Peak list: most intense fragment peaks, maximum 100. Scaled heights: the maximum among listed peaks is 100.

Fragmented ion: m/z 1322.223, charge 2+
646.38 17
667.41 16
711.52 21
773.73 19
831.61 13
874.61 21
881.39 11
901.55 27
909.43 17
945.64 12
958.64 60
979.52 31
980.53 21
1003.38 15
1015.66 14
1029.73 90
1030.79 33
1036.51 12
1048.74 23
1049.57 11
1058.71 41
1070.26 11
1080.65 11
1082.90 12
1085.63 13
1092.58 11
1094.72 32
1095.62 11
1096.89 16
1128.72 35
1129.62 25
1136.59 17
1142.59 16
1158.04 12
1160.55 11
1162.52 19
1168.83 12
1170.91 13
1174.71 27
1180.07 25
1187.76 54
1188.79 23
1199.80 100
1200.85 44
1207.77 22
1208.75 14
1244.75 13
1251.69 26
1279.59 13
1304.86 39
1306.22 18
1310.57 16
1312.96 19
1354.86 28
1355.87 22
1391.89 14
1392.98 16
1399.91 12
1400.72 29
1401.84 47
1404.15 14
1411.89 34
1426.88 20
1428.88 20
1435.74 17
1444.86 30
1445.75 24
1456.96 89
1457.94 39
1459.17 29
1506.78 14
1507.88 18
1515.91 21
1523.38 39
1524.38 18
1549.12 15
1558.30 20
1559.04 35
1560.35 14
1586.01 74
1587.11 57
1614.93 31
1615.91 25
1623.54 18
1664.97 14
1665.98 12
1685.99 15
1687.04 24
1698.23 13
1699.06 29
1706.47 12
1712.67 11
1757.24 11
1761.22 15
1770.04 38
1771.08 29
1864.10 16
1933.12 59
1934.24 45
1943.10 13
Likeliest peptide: LGDKPTVYALEGSIAVAGSLVQWLR [strong]
Calculated mass: 2642.4432 Da
Matched intensity: 51%
Bond coverage: 13 of 24
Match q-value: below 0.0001
Neutral mass: 2642.431 Da
Order not fixed by the main ion series: L1-V7, S19-L20, V21-R25
Marked peaks:
ion	m/z
y7	901.55
y8	958.64
y9	1029.73
y10	1128.72
y11	1199.80
y12	1312.96
y13	1399.91
y14	1456.96
y15	1586.01
y16	1699.06
y17	1770.04
y18	1933.12
b7	711.52
b8	874.61
b9	945.64
b10	1058.71
b11	1187.76
b12	1244.75
b14	1444.86
b15	1515.91
b16	1614.93
b17	1685.99
b20	1943.10
b14-H2O	1426.88
y9 isotope	1030.79
y10 isotope	1129.62
b11 isotope	1188.79
y11 isotope	1200.85
b14 isotope	1445.75
y14 isotope	1457.94
y15 isotope	1587.11
b16 isotope	1615.91
y17 isotope	1771.08
y18 isotope	1934.24

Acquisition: Sample from Cutibacterium granulosum DSM 20700. The proteins underwent trypsin digestion. Peptides were fragmented with CID and the spectra were recorded on Orbitrap Fusion Lumos. Fragments were measured at unit resolution, so match them within 0.5 m/z.